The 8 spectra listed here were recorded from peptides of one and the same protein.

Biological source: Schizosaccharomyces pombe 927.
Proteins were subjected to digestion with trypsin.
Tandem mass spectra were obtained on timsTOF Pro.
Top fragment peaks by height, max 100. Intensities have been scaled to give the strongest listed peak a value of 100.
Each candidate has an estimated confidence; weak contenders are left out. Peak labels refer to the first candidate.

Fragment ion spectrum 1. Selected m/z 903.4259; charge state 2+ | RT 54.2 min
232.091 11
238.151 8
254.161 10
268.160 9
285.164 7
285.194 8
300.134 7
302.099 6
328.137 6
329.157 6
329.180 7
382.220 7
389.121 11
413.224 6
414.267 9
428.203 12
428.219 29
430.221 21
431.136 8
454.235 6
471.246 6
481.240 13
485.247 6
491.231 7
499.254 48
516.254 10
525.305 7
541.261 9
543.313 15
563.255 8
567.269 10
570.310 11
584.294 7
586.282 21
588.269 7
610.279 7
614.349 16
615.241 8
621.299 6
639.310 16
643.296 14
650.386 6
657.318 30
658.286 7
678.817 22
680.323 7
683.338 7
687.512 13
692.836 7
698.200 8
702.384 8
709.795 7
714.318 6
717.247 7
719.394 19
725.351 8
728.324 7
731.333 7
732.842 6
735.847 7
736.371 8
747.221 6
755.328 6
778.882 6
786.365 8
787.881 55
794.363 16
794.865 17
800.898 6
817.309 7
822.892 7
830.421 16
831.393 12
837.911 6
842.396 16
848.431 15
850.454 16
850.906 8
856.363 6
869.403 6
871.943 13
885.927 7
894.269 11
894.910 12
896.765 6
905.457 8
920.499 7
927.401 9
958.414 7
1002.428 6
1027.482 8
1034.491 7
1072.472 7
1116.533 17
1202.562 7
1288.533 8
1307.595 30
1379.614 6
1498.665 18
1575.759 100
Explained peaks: y7 (719.394), y8 +E (848.431), y10 +DA (1034.491), y13 +SAD (1307.595), y16^2+ +PVA (787.881), y17^2+ +S (831.393), b3 +SGS (232.091), b5 +PV (428.219), b6 +A (499.254), b7 +S (586.282), b8 +A (657.318), b11 +DDA (958.414), b17^2+ (794.363), b18^2+ +L (850.906), y8-H2O (830.421), y12-H2O (1202.562), y16-H2O^2+ (778.882), y17-NH3^2+ (822.892), b6-H2O (481.240), b8-H2O (639.310), b16-H2O (1498.665), b18-NH3^2+ (842.396), precursor-NH3^2+ (894.910), int. ADD (302.099), int. AEK (329.180), int. PVASAD (541.261), b17^2+ isotope (794.865)
Putative IDs:
- SGSPVASADDAEAEKTALS, probability 99%

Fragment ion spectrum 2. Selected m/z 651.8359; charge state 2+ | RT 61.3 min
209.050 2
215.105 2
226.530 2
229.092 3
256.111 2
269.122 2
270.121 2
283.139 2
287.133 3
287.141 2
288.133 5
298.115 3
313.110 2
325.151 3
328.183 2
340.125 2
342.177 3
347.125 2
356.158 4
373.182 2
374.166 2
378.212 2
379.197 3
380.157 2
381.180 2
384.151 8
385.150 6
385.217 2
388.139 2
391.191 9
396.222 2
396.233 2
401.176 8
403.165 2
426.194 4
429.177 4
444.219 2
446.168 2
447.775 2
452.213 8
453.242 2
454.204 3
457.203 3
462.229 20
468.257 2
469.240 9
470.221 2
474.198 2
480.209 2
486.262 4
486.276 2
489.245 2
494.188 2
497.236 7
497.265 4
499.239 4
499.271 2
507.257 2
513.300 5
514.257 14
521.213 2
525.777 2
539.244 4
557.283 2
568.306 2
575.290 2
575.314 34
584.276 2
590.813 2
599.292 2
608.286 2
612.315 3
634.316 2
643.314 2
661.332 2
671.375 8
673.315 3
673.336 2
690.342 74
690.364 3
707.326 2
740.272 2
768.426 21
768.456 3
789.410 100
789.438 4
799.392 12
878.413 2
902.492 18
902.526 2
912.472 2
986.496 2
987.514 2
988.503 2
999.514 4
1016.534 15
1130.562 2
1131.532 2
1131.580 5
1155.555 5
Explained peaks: y3 +TDR (391.191), y4 +A (462.229), y5 +L (575.314), y6 +D (690.342), y7 +V (789.410), y8 +L (902.492), y9 +N (1016.534), y10 +N (1130.562), b3 +ATN (287.133), b4 +N (401.176), b5 +L (514.257), b9 (912.472), y3-H2O (373.182), y3-NH3 (374.166), y4-H2O (444.219), y6-NH3 (673.315), y9-NH3 (999.514), y10-NH3^2+ (557.283), b3-H2O (269.122), b4-NH3 (384.151), b5-NH3 (497.236), a5 (486.262), precursor-NH3^2+ (643.314), int. NN (229.092), int. LVD (328.183), int. NNL (342.177)
Putative IDs:
- ATNNLVDLATDR, probability 99%

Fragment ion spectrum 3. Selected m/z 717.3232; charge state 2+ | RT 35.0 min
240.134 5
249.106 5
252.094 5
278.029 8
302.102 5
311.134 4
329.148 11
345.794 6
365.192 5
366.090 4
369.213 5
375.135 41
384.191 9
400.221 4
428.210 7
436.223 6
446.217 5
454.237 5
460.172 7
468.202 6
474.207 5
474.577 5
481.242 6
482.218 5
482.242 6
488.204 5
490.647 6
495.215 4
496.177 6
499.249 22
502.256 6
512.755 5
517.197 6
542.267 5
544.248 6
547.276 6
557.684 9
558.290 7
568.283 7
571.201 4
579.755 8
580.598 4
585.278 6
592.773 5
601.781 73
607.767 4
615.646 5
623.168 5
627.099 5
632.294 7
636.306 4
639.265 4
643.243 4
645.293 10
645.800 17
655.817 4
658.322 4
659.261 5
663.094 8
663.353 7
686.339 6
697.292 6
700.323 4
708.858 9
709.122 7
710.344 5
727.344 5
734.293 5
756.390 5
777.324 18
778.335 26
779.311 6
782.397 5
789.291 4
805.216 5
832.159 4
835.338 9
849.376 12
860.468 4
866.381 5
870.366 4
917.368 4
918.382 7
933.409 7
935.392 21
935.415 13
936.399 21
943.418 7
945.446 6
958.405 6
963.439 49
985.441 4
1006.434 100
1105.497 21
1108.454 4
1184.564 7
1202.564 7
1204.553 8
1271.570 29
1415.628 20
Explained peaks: y5 (547.276), y7 +DD (777.324), y9 +SA (935.392), y9^2+ (468.202), y10 +A (1006.434), y11 +V (1105.497), y12 +P (1202.564), y12^2+ (601.781), y13^2+ +S (645.293), b4 (329.148), b5 +V (428.210), b6 +A (499.249), b11 (958.405), y9-H2O (917.368), y9-NH3 (918.382), y10-NH3^2+ (495.215), y11-H2O^2+ (544.248), y12-H2O (1184.564), y12-H2O^2+ (592.773), y13-H2O (1271.570), b4-H2O (311.134), b6-H2O (481.242), b7-H2O (568.283), a5 (400.221), y9 isotope (936.399)
Putative IDs:
- SGSPVASADDAEAEK, probability 99%

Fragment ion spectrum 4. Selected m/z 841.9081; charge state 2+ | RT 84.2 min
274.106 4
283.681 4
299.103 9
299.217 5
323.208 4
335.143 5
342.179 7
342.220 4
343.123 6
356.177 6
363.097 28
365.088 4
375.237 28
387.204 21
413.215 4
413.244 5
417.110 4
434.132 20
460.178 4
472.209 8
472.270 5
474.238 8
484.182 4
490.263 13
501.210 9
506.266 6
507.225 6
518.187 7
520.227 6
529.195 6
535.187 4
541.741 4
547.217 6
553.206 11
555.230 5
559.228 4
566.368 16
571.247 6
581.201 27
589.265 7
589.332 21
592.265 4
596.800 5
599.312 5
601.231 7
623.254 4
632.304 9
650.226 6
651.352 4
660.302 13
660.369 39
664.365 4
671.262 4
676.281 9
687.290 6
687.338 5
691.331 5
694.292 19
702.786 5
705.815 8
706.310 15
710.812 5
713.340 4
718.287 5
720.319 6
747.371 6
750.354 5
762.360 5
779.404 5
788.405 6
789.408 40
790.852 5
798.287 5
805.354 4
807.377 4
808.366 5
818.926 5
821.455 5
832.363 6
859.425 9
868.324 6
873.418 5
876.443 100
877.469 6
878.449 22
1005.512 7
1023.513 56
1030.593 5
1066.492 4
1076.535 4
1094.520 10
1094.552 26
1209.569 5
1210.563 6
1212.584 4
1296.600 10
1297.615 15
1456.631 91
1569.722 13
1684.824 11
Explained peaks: y3 +SLR (375.237), y4 +D (490.263), y5 +V (589.332), y6 +A (660.369), y7 +E (789.408), y8 +S (876.443), y9 +F (1023.513), y10 +A (1094.552), y11 +D (1209.569), y12 +S (1296.600), y13 +C[Carbamidomethyl] (1456.631), y14 +L (1569.722), b3 +ILC[Carbamidomethyl] (387.204), b4 +S (474.238), b5 +D (589.265), b6 +A (660.302), b7 +F (807.377), y8-NH3 (859.425), y9-H2O (1005.512), y10-H2O (1076.535), a6 (632.304), int. C[Carbamidomethyl]SD (363.097), int. C[Carbamidomethyl]SDA (434.132), y11 isotope (1210.563), y12 isotope (1297.615)
Putative IDs:
- ILC[Carbamidomethyl]SDAFSEAVDSLR, probability 99%

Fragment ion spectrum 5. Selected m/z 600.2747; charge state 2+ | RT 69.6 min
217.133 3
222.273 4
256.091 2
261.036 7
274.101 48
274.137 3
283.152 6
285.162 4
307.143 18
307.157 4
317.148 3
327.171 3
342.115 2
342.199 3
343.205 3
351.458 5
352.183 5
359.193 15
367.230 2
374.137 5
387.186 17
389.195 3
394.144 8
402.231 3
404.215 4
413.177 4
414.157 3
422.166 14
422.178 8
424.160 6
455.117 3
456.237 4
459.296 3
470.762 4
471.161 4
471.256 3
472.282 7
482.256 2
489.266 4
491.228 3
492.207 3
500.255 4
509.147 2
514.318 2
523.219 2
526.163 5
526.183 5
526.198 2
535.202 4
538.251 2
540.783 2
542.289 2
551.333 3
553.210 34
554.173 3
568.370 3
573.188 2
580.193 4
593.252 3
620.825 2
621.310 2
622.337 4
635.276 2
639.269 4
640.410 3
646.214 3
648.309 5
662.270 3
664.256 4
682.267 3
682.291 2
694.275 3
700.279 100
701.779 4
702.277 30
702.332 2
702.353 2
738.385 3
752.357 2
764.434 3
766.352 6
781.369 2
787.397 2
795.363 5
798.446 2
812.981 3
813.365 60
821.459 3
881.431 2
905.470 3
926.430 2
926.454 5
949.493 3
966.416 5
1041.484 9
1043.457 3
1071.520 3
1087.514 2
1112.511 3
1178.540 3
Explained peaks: y2 +C[Carbamidomethyl]K (307.143), y3 +D (422.166), y4 +M (553.210), y5 +F (700.279), y6 +I (813.365), y7 +L (926.454), y8 +D (1041.484), y9 +A (1112.511), b3 +SAD (274.101), b4 +L (387.186), y4-H2O (535.202), y5-H2O (682.267), y6-H2O (795.363), b3-H2O (256.091), b5-H2O (482.256), a4 (359.193), int. DLI (342.199), int. FMD (394.144), int. FMDC[Carbamidomethyl] (554.173)
Putative IDs:
- SADLIFMDC[Carbamidomethyl]K, probability 99%

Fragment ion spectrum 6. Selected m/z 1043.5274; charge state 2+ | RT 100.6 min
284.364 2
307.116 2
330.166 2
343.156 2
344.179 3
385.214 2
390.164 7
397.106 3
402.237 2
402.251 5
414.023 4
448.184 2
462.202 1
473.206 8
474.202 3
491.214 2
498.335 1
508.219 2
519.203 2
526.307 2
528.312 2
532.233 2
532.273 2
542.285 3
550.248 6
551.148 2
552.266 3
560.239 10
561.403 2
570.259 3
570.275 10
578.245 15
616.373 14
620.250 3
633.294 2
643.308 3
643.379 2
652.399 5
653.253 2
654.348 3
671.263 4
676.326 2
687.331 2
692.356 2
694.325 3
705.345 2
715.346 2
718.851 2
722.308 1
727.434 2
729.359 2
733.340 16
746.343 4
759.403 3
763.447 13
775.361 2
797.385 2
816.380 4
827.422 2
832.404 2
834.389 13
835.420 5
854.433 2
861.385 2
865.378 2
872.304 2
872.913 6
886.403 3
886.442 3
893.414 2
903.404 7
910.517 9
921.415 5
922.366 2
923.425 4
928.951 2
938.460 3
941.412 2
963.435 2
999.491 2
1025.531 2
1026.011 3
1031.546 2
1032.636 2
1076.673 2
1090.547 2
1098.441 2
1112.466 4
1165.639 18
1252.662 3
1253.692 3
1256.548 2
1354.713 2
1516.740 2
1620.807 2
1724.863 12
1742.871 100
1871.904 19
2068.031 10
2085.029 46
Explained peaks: y3 +LNR (402.251), y5 +TI (616.373), y6 +F (763.447), y7 +F (910.517), y10 +PAS (1165.639), y11 +S (1252.662), y15 (1742.871), y16 +E (1871.904), b3 +TLE (344.179), b5 +PE (570.275), b6 +Y (733.340), b7 +T (834.389), b8 +S (921.415), y3-NH3 (385.214), y15-H2O (1724.863), b5-H2O (552.266), b7-H2O (816.380), b8-H2O (903.404), a5 (542.285), a6 (705.345), int. PEY (390.164), int. PEYT (491.214), int. PEYTS (578.245)
Putative IDs:
- TLEPEYTSPASFFTILNR, probability 99%

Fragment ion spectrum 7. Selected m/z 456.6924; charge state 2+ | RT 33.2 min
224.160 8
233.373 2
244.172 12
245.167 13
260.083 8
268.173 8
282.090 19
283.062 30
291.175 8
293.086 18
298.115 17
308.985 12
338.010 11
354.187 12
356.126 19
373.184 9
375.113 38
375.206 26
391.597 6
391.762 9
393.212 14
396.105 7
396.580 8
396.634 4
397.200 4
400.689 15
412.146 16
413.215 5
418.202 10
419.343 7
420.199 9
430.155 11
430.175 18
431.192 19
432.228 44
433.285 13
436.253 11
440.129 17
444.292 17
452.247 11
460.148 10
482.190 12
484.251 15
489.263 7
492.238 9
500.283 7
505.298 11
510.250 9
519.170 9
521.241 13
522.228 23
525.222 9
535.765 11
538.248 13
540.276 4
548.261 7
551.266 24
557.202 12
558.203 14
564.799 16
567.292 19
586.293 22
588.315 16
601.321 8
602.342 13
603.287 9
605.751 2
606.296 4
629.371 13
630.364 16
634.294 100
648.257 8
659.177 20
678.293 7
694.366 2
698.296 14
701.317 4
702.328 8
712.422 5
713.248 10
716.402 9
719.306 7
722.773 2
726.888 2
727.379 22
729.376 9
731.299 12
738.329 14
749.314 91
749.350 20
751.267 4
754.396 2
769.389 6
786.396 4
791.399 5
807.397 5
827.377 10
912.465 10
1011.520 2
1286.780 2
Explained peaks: y3 +MPK (375.206), y4 +G (432.228), y6 +SD (634.294), y7 +D (749.314), y7-H2O (731.299), int. DSDG (375.113)
Putative IDs:
- YDSDGMPK, probability 95%

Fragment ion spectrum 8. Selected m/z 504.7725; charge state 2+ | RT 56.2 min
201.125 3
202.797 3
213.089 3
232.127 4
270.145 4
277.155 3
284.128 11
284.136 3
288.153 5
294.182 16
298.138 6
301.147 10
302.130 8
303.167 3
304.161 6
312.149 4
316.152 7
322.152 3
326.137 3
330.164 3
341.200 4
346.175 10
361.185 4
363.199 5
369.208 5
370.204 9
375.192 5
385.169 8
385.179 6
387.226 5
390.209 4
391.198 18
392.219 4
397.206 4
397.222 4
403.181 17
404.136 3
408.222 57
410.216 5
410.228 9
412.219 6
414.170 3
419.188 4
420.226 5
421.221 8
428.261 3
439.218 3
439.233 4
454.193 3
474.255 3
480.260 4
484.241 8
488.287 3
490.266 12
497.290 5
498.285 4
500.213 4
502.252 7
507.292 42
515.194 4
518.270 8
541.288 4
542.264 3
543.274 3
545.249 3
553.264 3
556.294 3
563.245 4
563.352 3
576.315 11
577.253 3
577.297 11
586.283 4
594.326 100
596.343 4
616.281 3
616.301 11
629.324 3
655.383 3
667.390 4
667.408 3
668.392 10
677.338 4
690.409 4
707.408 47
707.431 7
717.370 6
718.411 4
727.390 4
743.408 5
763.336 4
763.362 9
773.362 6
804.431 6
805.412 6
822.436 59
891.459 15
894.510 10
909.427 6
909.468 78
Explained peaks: y2 +FK (294.182), y3 +N (408.222), y4 +V (507.292), y5 +S (594.326), y6 +I (707.408), y7 +D (822.436), y8 +S (909.468), b3 +VSD (302.130), b5 +IS (502.252), y2-NH3 (277.155), y3-NH3 (391.198), y4-NH3 (490.266), y5-H2O (576.315), y5-NH3 (577.297), y7-H2O (804.431), y7-NH3 (805.412), y8-H2O (891.459), b3-H2O (284.128), b4-H2O (397.206), b5-H2O (484.241), a5 (474.255), int. IS (201.125), int. SDI-H2O (298.138), int. SDI (316.152), int. VNF (361.185), int. SDIS (403.181)
Putative IDs:
- VSDISVNFK, probability 99%

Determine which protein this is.
Protein sey1 (sey1, Q9UTE0).

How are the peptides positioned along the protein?
ILCSDAFSEAVDSLR (220-234), YDSDGMPK (557-564), TLEPEYTSPASFFTILNR (609-626), VSDISVNFK (629-637), SADLIFMDCK (639-648), ATNNLVDLATDR (713-724), SGSPVASADDAEAEK (744-758), SGSPVASADDAEAEKTALS (744-762).

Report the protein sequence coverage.
Of 762 residues, they cover 91 (12%).